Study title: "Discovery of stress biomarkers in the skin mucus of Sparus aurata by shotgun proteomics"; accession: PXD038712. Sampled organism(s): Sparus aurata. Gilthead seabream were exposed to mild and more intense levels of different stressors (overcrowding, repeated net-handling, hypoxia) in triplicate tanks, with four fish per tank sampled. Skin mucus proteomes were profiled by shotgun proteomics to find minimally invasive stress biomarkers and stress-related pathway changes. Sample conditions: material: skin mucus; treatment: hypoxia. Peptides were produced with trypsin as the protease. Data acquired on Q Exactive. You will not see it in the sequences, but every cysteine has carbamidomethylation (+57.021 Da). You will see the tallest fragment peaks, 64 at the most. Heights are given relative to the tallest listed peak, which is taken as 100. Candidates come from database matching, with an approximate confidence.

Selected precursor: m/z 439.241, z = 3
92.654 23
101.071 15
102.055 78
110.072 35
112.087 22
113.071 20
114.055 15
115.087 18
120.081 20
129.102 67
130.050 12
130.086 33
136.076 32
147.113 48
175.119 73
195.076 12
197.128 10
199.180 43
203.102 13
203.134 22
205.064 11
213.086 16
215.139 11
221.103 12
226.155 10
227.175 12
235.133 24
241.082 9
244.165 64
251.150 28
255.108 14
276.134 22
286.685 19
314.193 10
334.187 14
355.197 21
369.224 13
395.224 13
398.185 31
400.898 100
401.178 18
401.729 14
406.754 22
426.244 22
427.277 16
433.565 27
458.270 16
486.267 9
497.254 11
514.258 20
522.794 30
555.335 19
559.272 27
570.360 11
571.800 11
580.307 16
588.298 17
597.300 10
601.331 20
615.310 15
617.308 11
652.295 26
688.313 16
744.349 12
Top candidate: DREITEQIRR
Confidence in the match: near certain
Other contenders: none close
Mods: none | Explained intensity: 36% | Cleavages seen: 7 of 9 | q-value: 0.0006 | Observed mass: 1314.701 Da
Interpreted peaks: {"400.898": "y(9)+++", "102.055": "immonium E", "175.119": "y(1)", "522.794": "y(8)++", "433.565": "p-NH3+++", "112.087": "immonium R-NH3", "514.258": "b(4)", "555.335": "y(4)-NH3", "286.685": "y(4)++", "401.178": "b(3)", "458.270": "y(7)++", "427.277": "y(3)-NH3", "615.310": "b(5)", "101.071": "immonium Q", "401.729": "y(6)++", "255.108": "b(2)-NH3", "744.349": "b(6)", "314.193": "y(2)-NH3", "597.300": "b(5)-H2O", "486.267": "a(4)"}